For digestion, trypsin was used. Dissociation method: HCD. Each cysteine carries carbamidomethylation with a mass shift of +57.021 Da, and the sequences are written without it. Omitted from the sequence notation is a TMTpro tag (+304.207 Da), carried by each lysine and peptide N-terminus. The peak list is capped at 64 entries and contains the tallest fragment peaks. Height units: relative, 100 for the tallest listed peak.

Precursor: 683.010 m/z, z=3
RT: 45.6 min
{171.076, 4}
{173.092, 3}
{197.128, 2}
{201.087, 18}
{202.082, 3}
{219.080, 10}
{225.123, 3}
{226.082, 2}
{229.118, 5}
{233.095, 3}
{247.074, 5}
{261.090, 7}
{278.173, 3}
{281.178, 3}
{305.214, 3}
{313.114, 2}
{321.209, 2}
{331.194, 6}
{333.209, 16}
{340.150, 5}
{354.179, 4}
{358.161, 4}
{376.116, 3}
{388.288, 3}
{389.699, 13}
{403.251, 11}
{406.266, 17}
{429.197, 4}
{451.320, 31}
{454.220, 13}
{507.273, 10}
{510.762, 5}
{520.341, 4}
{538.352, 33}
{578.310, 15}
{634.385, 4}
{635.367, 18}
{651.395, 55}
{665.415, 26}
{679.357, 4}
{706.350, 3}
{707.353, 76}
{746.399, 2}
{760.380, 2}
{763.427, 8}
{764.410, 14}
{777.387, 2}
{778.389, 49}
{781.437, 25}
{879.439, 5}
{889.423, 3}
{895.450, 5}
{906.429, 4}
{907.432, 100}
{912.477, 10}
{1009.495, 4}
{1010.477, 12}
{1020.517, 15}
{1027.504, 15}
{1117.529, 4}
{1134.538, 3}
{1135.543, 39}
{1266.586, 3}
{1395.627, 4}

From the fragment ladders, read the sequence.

In neutral form, the 3+ precursor at m/z 683.010 has a mass of 2046.008 Da.

y ladder as read from the C-terminus, with water plus a proton (19.018) as the base:
y1 451.320: +432.302 = K(+304.21)
y2 538.352: +87.032 = S
y4 781.437: +243.085 = maybe D + Q, or E + N, or G + W; order not shown
y5 912.477: +131.040 = M
y6 1027.504: +115.027 = D
Gap from the last y ion to MH+: 1019.51 = an unassigned stretch

b ions in order from the N-terminus, measured from a proton (1.007):
b2 507.273: +506.266 = maybe A + M, or D + S, after taking off the terminal +304.21; order not shown
b3 578.310: +71.037 = A
b4 707.353: +129.043 = E
b5 778.389: +71.036 = A
b6 907.432: +129.043 = E
b7 1020.517: +113.085 = L/I
b8 1135.543: +115.026 = D
b9 1266.586: +131.043 = M
b10 1395.627: +129.041 = E
Spacing between the final b ion and MH+ minus water: 633.38 = an unassigned stretch

Between the cleavages of b 1395.627 and y 538.352, by the precursor mass: 114.04 = N

These singly charged ions give only part of the sequence: [506.266 Da]AEAELDMENSK. Any L could be I.

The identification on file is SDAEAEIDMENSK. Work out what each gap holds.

- [TMTpro]-SD: calculated 506.266, observed 506.266
The whole peptide comes to 2046.007 Da, against 2046.008 measured.

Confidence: 0.99
Annotated peaks:
173.092	int. AE-CO
201.087	int. AE
202.082	int. NS
219.080	int. DM-CO
229.118	int. ID
233.095	int. ME-CO
247.074	int. DM
261.090	int. ME
305.214	tag ion
340.150	int. EID-H2O
358.161	int. EID
376.116	int. DME
429.197	int. AEID
451.320	y1
507.273	b2
520.341	y2-H2O
538.352	y2
578.310	b3
634.385	y3-H2O
635.367	y3-NH3
679.357	a4
707.353	b4
760.380	b5-H2O
763.427	y4-H2O
764.410	y4-NH3
778.389	b5
781.437	y4
879.439	a6
889.423	b6-H2O
895.450	y5-NH3
907.432	b6
912.477	y5
1009.495	y6-H2O
1010.477	y6-NH3
1020.517	b7
1027.504	y6
1117.529	b8-H2O
1135.543	b8
1266.586	b9
1395.627	b10